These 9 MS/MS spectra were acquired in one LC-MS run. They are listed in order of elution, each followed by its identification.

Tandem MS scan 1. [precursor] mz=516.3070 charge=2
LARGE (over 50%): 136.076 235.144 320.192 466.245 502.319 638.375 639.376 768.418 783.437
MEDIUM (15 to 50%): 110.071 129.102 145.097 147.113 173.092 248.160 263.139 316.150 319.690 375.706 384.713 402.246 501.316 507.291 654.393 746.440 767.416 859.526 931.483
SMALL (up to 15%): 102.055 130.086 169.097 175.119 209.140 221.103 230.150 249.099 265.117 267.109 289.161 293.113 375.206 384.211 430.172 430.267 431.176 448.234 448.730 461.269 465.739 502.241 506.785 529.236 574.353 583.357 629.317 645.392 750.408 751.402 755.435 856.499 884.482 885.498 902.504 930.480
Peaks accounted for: 102.055 [Imm-E], 129.102 [y1-H2O], 130.086 [y1-NH3], 145.097 [a2], 147.113 [y1], 173.092 [b2], 316.150 [y3-NH3], 430.267 [y8^2+], 461.269 [y4], 574.353 [y5], 645.392 [y6], 746.440 [y7], 859.526 [y8], 885.498 [b9]
Candidate sequences:
* TALTAIKEGK	highly likely
Calculated mass: 1030.6023 Da; Bonds covered: 6 of 9; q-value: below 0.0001; Protein's organism: Akkermansia muciniphila
Likely co-fragmented peptide: VYEHVLNR/2 at m/z 515.28, with 175.119 [y1], 263.139 [b2], 289.161 [y2], 402.246 [y3], 501.316 [y4], 529.236 [b4], 638.375 [y5], 767.416 [y6], 930.480 [y7]

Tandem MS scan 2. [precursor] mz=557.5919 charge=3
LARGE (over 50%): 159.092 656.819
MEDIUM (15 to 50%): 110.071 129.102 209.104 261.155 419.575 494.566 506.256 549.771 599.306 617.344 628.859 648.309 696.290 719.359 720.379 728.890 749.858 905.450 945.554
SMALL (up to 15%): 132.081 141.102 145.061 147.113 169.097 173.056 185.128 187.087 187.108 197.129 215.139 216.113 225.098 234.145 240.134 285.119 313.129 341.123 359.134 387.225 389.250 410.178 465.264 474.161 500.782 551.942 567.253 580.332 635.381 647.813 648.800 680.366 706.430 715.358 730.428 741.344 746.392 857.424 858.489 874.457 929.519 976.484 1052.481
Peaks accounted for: 110.071 [Imm-H], 129.102 [y1-H2O], 145.061 [a2], 147.113 [y1], 159.092 [Imm-W], 169.097 [int VS-H2O], 173.056 [b2], 187.108 [int VS], 225.098 [int SH], 261.155 [y2], 341.123 [b3-H2O], 359.134 [b3], 389.250 [y3], 474.161 [b4], 506.256 [y8^2+], 549.771 [y9^2+], 599.306 [y10^2+], 617.344 [y5], 647.813 [y11-H2O^2+], 648.309 [y11-NH3^2+], 656.819 [y11^2+], 741.344 [y12-NH3^2+], 746.392 [y6], 749.858 [y12^2+], 857.424 [y7-NH3]
Candidate sequences:
* DGWDVSHQEPMKNK	almost certain
Calculated mass: 1669.7519 Da; Bonds covered: 10 of 13; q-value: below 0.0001; Protein's organism: Akkermansia muciniphila

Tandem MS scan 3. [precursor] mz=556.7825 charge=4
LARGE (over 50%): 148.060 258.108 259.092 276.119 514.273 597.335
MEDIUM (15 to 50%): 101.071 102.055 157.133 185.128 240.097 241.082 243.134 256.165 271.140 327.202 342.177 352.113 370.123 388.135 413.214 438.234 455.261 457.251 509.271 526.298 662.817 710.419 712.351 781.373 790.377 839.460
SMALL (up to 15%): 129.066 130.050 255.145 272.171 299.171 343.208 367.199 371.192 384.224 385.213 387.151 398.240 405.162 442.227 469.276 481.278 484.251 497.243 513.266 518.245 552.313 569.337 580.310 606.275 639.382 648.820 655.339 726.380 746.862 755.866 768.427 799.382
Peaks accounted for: 101.071 [Imm-Q], 102.055 [Imm-E], 255.145 [y2-NH3], 272.171 [y2], 343.208 [y3], 457.251 [y4], 497.243 [y5-NH3], 514.273 [y5], 606.275 [b10^2+], 662.817 [b11^2+], 712.351 [b12^2+], 746.862 [b13-H2O^2+], 755.866 [b13^2+], 790.377 [b14-H2O^2+], 799.382 [b14^2+]
Candidate sequences:
* APDTFEQHRELVSSIGNAPR	highly likely
Calculated mass: 2223.1032 Da; Bonds covered: 9 of 19; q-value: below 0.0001; Protein's organism: Akkermansia muciniphila

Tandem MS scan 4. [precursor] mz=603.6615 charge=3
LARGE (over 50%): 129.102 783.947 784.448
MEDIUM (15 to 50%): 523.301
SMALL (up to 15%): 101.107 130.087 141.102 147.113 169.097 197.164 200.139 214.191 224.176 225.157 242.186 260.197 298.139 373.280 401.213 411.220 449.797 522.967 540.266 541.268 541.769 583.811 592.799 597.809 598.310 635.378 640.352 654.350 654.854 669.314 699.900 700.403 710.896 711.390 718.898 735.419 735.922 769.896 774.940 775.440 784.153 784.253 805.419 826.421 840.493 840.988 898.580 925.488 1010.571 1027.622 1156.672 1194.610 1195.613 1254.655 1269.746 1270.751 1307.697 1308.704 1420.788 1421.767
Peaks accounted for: 101.107 [Imm-K], 129.102 [y1-H2O], 130.087 [y1-NH3], 147.113 [y1], 200.139 [b2], 769.896 [y14^2+], 805.419 [y15^2+], 826.421 [y7], 925.488 [y8], 1254.655 [y11]
Candidate sequences:
* AKAANVTEVVFDRGGFK	highly likely
Calculated mass: 1807.9581 Da; Bonds covered: 6 of 16; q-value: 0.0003; Protein's organism: Akkermansia muciniphila

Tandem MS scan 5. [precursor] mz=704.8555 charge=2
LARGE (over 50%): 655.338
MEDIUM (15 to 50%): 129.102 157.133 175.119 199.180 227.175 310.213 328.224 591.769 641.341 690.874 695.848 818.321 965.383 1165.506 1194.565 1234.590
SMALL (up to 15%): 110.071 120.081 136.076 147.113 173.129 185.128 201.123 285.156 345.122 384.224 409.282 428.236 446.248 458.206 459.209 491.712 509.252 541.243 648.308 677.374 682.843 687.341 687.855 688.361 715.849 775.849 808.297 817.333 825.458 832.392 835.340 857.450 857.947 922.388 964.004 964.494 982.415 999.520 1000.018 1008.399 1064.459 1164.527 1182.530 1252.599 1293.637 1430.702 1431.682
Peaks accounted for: 120.081 [Imm-F], 173.129 [int TV-CO], 175.119 [y1], 199.180 [a2], 201.123 [int TV], 227.175 [b2], 310.213 [b3-H2O], 328.224 [b3], 409.282 [b4-H2O], 428.236 [y3-H2O], 446.248 [y3], 491.712 [y9^2+], 541.243 [y10^2+], 591.769 [y11^2+], 648.308 [y12^2+], 695.848 [parent-H2O^2+], 817.333 [y8-H2O], 818.321 [y8-NH3], 835.340 [y8], 965.383 [y9-NH3], 982.415 [y9], 1064.459 [y10-NH3], 1164.527 [y11-H2O], 1165.506 [y11-NH3], 1182.530 [y11], 1234.590 [b12]
Candidate sequences:
* LITVFGCGGDRDR	almost certain
Calculated mass: 1407.6929 Da; Bonds covered: 7 of 12; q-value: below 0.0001; Protein's organism: Akkermansia muciniphila

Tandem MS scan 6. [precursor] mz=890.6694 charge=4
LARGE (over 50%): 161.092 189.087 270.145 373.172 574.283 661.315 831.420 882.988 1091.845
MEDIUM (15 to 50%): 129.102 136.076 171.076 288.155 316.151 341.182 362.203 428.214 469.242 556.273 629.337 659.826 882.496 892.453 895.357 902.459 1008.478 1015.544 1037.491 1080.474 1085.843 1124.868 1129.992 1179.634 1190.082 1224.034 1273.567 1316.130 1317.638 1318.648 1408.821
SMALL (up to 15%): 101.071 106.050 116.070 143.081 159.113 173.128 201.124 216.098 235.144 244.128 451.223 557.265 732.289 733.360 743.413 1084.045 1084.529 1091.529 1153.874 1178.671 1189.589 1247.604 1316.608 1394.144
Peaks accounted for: 101.071 [Imm-Q], 106.050 [y1], 136.076 [Imm-Y], 161.092 [a2], 171.076 [b2-H2O], 173.128 [int LS-CO], 189.087 [b2], 201.124 [int LS], 216.098 [y2-H2O], 244.128 [int DK], 270.145 [b3-H2O], 288.155 [b3], 341.182 [int PDK], 362.203 [y3], 428.214 [int SPDK], 451.223 [b4], 469.242 [int PDKQ], 556.273 [y5-H2O], 574.283 [y5], 661.315 [y6], 831.420 [y8], 902.459 [y9], 1015.544 [y10], 1189.589 [y22^2+], 1190.082 [y22^2+ iso1]
Candidate sequences:
* TSVYSTQYHDPDTGYIMDKQDVLAGLSPDKQS	highly likely
Calculated mass: 3558.6461 Da; Bonds covered: 11 of 31; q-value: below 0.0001; Protein's organism: Akkermansia muciniphila

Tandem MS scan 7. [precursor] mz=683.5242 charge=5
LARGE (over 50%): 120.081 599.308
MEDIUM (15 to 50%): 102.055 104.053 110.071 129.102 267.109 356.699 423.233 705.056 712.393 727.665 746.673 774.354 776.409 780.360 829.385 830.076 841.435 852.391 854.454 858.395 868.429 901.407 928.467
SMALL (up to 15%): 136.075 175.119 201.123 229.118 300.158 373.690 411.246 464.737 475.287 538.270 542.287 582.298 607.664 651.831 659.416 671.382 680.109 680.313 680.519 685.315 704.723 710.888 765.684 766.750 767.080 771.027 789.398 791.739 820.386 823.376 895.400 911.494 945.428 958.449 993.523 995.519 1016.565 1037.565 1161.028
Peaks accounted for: 102.055 [Imm-E], 104.053 [Imm-M], 110.071 [Imm-H], 120.081 [Imm-F], 136.075 [Imm-Y], 175.119 [y1], 267.109 [b2], 300.158 [y5^2+], 356.699 [y6^2+], 411.246 [y3], 464.737 [y8^2+], 538.270 [y9^2+], 542.287 [y4], 599.308 [y5], 712.393 [y6], 727.665 [b18^3+], 746.673 [b19^3+], 780.360 [b20^3+], 829.385 [b21^3+], 841.435 [y7], 858.395 [b22^3+], 901.407 [b23^3+], 928.467 [y8], 1161.028 [b20-H2O^2+]
Candidate sequences:
* HEKGEMTARDRMGYLFEEGTFSEIGMHVR	highly likely
Calculated mass: 3412.5751 Da; Bonds covered: 11 of 28; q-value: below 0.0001; Protein's organism: Akkermansia muciniphila

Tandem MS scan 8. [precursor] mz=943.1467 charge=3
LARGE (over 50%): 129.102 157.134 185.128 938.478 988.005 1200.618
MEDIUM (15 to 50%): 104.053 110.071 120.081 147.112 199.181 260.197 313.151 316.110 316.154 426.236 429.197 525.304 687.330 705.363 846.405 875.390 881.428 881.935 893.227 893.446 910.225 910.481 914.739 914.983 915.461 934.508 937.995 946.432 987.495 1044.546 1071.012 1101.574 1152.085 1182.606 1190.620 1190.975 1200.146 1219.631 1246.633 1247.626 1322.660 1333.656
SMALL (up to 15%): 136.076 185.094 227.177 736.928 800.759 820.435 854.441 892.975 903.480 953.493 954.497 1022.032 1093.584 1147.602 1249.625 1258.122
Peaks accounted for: 129.102 [y1-H2O], 147.112 [y1], 157.134 [a2], 185.128 [b2], 260.197 [y2], 313.151 [int PSQ], 426.236 [int PSQI], 429.197 [b4], 525.304 [int PSQIV], 881.428 [y15^2+], 881.935 [y15^2+ iso1], 953.493 [b9], 954.497 [b9 iso1], 987.495 [y17^2+], 988.005 [y17^2+ iso1], 1246.633 [y10], 1247.626 [y10 iso1], 1333.656 [y11]
Candidate sequences:
* LAEDPSQIVLADEISPDTCRLWDIK	highly likely
Calculated mass: 2826.4110 Da; Bonds covered: 9 of 24; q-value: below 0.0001; Protein's organism: Akkermansia muciniphila

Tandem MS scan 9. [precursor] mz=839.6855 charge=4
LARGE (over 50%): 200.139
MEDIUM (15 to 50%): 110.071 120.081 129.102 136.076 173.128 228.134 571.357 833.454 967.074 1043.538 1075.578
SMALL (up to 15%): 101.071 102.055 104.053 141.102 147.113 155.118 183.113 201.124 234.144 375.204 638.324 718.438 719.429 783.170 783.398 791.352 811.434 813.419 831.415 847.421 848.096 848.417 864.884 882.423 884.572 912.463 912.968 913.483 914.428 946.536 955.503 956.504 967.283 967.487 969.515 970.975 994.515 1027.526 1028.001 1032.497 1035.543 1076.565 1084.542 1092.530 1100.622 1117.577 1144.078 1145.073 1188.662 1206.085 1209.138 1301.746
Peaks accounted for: 101.071 [Imm-Q], 102.055 [Imm-E], 110.071 [Imm-H], 120.081 [Imm-F], 129.102 [y1-H2O], 136.076 [Imm-Y], 147.113 [y1], 200.139 [a2], 228.134 [b2], 375.204 [b3], 571.357 [y6], 811.434 [y22^3+], 833.454 [y8], 946.536 [y9], 955.503 [y17-H2O^2+], 994.515 [y27^3+], 1028.001 [b18^2+], 1035.543 [y19^2+], 1043.538 [y28^3+], 1075.578 [y10], 1084.542 [b19^2+], 1188.662 [y11], 1301.746 [y12]
Candidate sequences:
* NIFDTDAFAKYAADHQFVLLELDFPKAAGK	highly likely
Calculated mass: 3354.6925 Da; Bonds covered: 11 of 29; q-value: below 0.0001; Protein's organism: Akkermansia muciniphila

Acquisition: Sample organism: Akkermansia muciniphila ATCC BAA-835. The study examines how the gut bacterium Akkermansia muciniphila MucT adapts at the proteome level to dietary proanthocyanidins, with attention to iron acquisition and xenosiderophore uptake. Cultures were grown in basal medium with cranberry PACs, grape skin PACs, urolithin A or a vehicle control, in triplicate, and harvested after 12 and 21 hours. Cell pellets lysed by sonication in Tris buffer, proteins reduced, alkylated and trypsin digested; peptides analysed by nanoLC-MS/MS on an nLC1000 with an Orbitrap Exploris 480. Sample conditions: strain: MucT (ATCC BAA-835); material: cells; medium: basal medium; treatment: vehicle control; time: 21 h. Digestion: trypsin. Acquisition: HCD on Orbitrap Exploris 480.